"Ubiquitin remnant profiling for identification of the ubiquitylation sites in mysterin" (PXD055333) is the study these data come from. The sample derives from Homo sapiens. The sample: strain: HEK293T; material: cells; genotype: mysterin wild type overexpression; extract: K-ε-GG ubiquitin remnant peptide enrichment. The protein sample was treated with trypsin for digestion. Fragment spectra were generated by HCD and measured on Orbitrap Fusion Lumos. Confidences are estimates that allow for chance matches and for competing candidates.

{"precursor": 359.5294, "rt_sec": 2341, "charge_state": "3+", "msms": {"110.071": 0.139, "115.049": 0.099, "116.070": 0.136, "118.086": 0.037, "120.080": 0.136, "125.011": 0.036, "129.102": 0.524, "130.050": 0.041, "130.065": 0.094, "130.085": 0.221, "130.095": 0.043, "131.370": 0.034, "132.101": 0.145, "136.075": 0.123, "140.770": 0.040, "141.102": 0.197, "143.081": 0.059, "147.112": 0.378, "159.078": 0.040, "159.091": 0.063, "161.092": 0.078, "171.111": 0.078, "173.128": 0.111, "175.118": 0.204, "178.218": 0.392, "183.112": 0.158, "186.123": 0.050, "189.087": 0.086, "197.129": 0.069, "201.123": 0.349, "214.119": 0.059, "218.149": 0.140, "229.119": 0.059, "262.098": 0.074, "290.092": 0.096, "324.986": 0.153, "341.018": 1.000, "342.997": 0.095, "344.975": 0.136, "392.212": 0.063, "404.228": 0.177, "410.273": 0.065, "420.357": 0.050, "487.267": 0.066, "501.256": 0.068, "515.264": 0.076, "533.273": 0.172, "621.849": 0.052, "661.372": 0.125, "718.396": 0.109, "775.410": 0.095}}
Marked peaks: 129.102 [y1-H2O] | 130.085 [y1-NH3] | 147.112 [y1] | 159.091 [Imm-W] | 173.128 [a2] | 183.112 [b2-H2O] | 201.123 [b2] | 218.149 [y2] | 404.228 [y3] | 515.264 [y4-H2O] | 533.273 [y4] | 775.410 [y5]
Leading candidate: ISTK[GG]EWAK
Confidence in the match: very high
Other candidates: none in contention
Modifications: a diglycine remnant of ubiquitin on K4
Calculated mass: 1075.5662 Da
Mass error: +0.2 ppm
Explained intensity: 35%
Protein match: SUMO-activating enzyme subunit 2 (UBA2, Q9UBT2)
Residues: 238-245
Measured neutral mass: 1075.566 Da
Order not fixed by the main ion series: I1-S2